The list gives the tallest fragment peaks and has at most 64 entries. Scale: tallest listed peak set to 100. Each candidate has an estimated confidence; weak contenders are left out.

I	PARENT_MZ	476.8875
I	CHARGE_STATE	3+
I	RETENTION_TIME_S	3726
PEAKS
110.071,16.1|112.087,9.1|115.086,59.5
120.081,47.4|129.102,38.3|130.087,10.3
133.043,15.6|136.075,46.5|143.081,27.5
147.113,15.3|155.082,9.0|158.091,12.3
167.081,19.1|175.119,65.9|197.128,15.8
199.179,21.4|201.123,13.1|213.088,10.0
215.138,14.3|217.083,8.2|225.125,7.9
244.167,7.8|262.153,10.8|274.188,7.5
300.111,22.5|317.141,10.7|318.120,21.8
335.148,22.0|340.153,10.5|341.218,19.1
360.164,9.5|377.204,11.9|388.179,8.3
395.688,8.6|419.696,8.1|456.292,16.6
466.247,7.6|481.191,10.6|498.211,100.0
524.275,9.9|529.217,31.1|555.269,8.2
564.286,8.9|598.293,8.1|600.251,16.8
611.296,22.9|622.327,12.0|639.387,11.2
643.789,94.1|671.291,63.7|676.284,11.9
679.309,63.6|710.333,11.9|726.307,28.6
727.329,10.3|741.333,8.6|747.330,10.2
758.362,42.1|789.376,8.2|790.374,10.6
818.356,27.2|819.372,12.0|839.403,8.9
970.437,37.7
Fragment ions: y1 at 175.119; y4 at 611.296; y5 at 758.362; y7 at 970.437; y9^2+ at 643.789; y10^2+ at 679.309; b2 at 143.081; b6 at 671.291; b7 at 818.356; y1-17 at 158.091; y5-17 at 741.333; a2 at 115.086; internal PD at 213.088; internal C(+57.02)RPD at 529.217; immonium R-17 at 112.087; immonium F at 120.081; immonium C(cam) at 133.043; immonium Y at 136.075
Match: AAC(+57.02)RPDFVYC(+71.04)R (prob. 70%)
Neutral mass: 1427.641 Da

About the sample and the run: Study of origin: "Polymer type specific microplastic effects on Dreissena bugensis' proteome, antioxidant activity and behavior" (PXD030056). Taxon: Dreissena rostriformis bugensis. Experimental condition: material: digestive gland. Proteins were subjected to digestion with trypsin. The mass spectrometer used for acquisition was Q Exactive HF-X.